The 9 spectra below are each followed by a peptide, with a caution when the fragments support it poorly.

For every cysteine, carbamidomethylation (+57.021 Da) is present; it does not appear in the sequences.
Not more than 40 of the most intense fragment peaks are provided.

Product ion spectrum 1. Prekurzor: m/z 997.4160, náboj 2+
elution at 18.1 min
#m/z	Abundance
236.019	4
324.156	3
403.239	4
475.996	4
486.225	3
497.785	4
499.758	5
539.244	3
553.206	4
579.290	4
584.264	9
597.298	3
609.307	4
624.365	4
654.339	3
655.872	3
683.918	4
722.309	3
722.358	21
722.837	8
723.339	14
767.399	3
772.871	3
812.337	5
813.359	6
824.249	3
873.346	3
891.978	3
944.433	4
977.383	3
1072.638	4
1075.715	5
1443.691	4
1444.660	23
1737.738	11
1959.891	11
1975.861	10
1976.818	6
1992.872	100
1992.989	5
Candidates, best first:
#1 NAANPSSDNTPSDSGDVMSK (60%)
Neutral mass: 1992.817 Da
Peaks accounted for: 579.290 (y5) | 723.339 (y7) | 812.337 (y16 2+) | 1737.738 (y17)

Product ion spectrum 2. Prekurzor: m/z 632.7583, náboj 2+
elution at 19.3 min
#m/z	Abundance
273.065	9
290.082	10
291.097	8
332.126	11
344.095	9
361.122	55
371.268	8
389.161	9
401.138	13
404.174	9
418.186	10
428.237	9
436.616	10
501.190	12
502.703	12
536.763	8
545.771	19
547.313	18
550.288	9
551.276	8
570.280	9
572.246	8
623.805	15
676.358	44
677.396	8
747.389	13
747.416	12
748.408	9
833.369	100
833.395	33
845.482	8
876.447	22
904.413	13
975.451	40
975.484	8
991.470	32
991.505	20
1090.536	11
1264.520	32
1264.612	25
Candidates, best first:
#1 CEAAPGCGEWK (90%)
Molecular formula: C52H77N15O18S2
Neutral mass: 1263.502 Da
Peaks accounted for: 290.082 (b2) | 361.122 (b3) | 833.369 (y7) | 904.413 (y8) | 975.451 (y9) | 1264.520 (parent)

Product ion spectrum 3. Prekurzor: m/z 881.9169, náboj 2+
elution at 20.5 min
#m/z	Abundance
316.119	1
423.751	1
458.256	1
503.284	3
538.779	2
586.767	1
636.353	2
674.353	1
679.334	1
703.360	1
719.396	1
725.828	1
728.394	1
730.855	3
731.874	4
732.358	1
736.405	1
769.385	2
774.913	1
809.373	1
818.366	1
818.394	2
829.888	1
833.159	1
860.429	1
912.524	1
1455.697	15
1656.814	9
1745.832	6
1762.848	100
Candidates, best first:
#1 ATEVMRQEDAEDLQK (60%)
Neutral mass: 1761.819 Da
Peaks accounted for: 503.284 (y4) | 703.360 (y6) | 818.394 (y7)

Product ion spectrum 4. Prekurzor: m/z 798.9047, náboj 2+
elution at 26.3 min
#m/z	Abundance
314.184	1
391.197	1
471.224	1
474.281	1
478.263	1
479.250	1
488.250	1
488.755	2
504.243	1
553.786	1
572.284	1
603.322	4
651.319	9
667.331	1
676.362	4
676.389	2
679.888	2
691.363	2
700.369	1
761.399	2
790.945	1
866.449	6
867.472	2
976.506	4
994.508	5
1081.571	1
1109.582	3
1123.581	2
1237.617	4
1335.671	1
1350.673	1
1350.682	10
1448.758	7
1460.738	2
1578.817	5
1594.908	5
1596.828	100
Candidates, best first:
#1 FVLNEQSKYPESR (99%)
Molecular formula: C71H109N19O23
Neutral mass: 1595.795 Da
Peaks accounted for: 391.197 (y3) | 471.224 (y4-NH3) | 474.281 (b4) | 488.250 (y4) | 488.755 (y8-H2O 2+) | 603.322 (b5) | 651.319 (y5) | 667.331 (y11-NH3 2+) | 761.399 (y6-H2O) | 866.449 (y7) | 976.506 (y8-H2O) | 994.508 (y8) | 1109.582 (b9) | 1237.617 (y10) | 1335.671 (b11) | 1350.673 (y11) | 1596.828 (parent)

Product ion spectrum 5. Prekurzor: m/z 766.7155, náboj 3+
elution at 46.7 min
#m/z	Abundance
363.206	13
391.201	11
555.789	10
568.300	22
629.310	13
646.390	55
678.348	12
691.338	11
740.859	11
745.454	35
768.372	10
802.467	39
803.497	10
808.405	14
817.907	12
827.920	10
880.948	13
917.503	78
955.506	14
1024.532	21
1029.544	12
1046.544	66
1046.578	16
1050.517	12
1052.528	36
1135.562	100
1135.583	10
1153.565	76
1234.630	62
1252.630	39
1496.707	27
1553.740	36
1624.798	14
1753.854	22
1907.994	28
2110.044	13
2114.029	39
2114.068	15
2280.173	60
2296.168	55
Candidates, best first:
#1 YGGLSKDSPFTVEDGVTEAVVK (90%)
Molecular formula: C102H160N24O36
Neutral mass: 2297.125 Da
Peaks accounted for: 363.206 (a4) | 391.201 (b4) | 646.390 (y6) | 691.338 (b13 2+) | 745.454 (y7) | 768.372 (b15-H2O 2+) | 802.467 (y8) | 808.405 (b8) | 817.907 (b16-H2O 2+) | 917.503 (y9) | 1046.544 (y10) | 1052.528 (b10) | 1135.562 (b11-H2O) | 1153.565 (b11) | 1234.630 (b12-H2O) | 1252.630 (b12) | 1496.707 (b14) | 1553.740 (b15) | 1753.854 (b17) | 1907.994 (y18)

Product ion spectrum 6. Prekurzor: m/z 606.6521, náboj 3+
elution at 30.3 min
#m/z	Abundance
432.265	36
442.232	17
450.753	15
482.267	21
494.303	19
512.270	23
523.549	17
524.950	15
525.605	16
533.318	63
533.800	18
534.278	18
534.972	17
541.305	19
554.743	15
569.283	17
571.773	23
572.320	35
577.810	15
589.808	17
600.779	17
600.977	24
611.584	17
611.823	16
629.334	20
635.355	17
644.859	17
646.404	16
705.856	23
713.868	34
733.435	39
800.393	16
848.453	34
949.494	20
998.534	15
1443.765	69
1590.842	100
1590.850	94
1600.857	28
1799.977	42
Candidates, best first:
#1 NIFHQTKTDSLTGSIR (90%)
Molecular formula: C78H128N24O26
Neutral mass: 1816.934 Da
Peaks accounted for: 432.265 (y4) | 512.270 (b4) | 533.318 (y5) | 534.278 (b9-H2O 2+) | 600.977 (parent-NH3 3+) | 644.859 (y12-H2O 2+) | 646.404 (y6) | 713.868 (y13-NH3 2+) | 733.435 (y7) | 848.453 (y8) | 949.494 (y9) | 1443.765 (y13) | 1590.842 (y14)

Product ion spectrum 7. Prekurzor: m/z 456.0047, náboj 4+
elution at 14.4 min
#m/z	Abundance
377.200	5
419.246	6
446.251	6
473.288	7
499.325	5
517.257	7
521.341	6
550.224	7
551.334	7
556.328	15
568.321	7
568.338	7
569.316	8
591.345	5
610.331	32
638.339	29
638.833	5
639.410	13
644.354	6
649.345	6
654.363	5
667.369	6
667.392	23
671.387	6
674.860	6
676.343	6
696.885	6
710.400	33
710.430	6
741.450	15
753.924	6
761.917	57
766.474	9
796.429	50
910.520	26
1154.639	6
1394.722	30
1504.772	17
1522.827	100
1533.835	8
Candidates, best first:
#1 IGKPDRPLEGERPAGTK (60%)
Neutral mass: 1819.990 Da
Peaks accounted for: 761.917 (y14 2+) | 1154.639 (y11) | 1522.827 (y14)

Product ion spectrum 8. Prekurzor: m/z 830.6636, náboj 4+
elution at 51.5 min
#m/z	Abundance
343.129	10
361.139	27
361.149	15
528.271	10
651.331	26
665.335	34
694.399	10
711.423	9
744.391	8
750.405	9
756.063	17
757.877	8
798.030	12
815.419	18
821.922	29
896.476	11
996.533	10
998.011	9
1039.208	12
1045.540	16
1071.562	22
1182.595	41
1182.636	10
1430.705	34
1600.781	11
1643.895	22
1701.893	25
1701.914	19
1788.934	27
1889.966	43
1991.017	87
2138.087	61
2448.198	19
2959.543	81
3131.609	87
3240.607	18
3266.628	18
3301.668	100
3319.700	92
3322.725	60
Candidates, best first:
#1 STGDPGKVSGPAQFTTSGDVAEVIEELRTENK (60%)
Neutral mass: 3318.625 Da
Peaks accounted for: 343.129 (b4-H2O) | 361.139 (b4) | 665.335 (b14 2+) | 756.063 (y20 3+) | 757.877 (b16-NH3 2+) | 1182.595 (b13) | 1430.705 (b15) | 1600.781 (b17-H2O) | 1701.893 (y15) | 1788.934 (y16) | 1889.966 (y17) | 1991.017 (y18) | 2138.087 (y19) | 2959.543 (y28) | 3131.609 (y30)

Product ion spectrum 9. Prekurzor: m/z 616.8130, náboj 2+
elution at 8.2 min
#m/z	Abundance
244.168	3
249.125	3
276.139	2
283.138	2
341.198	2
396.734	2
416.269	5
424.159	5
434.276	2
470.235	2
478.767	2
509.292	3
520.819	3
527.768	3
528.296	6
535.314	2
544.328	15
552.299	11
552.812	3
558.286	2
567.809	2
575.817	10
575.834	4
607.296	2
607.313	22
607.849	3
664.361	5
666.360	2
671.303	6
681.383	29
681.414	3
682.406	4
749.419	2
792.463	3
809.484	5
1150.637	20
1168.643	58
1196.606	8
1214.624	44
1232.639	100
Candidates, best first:
#1 EFM[Oxidation]KHQQLR (99%)
Molecular formula: C53H85N17O15S
From protein: 2S seed storage protein 5 (SESA5, Q9FH31)
Location: 46-54
Protein's organism: Arabidopsis thaliana
Neutral mass: 1231.611 Da
Peaks accounted for: 249.125 (a2) | 341.198 (y5 2+) | 396.734 (y6-NH3 2+) | 416.269 (y3) | 424.159 (b3) | 478.767 (y7 2+) | 544.328 (y4) | 552.299 (y8 2+) | 664.361 (y5-NH3) | 671.303 (b5-H2O) | 681.383 (y5) | 792.463 (y6-NH3) | 809.484 (y6) | 1232.639 (parent)

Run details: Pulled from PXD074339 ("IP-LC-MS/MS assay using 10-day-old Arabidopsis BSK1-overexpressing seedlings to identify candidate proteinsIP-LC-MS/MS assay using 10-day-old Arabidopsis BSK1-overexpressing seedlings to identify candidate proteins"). Sample source (organism): Arabidopsis thaliana. Sample details: material: seedlings; time: 10 days; extract: anti-GFP immunoprecipitation. The digest was prepared with trypsin. Measured on timsTOF Pro (CID).